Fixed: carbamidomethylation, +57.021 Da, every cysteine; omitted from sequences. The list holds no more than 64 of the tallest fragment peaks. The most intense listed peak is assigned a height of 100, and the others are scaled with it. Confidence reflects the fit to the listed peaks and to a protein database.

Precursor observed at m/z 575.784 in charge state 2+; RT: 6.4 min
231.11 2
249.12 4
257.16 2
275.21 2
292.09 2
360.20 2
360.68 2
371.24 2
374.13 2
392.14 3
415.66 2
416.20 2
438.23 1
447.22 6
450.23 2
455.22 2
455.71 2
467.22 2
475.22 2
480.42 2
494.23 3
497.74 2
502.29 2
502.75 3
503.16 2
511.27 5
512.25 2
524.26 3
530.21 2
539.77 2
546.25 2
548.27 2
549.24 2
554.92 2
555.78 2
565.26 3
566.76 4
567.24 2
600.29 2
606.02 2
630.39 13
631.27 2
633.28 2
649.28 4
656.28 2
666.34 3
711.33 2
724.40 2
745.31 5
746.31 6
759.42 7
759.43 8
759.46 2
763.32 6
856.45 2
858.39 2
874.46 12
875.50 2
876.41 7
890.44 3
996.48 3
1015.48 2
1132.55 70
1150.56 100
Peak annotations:
y4	502.29
y5 +K	630.39
y6 +E	759.43
y7 +D	874.46
y8++ +F	511.27
b5	649.28
b6 +N	763.32
b7 +I	876.41
y2-H2O	257.16
y7-H2O	856.45
y8-NH3++	502.75
b3-H2O	374.13
b5-H2O	631.27
b6-H2O	745.31
b7-H2O	858.39
b8-NH3++	494.23
precursor	1150.56
Best match: EFDEKNIQK
Match probability: 99%
Mods: none
Elemental formula: C50H79N13O18
Backbone bonds with an ion: 7 of 8
Order not fixed by the main ion series: Q8-K9

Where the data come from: Digest: trypsin.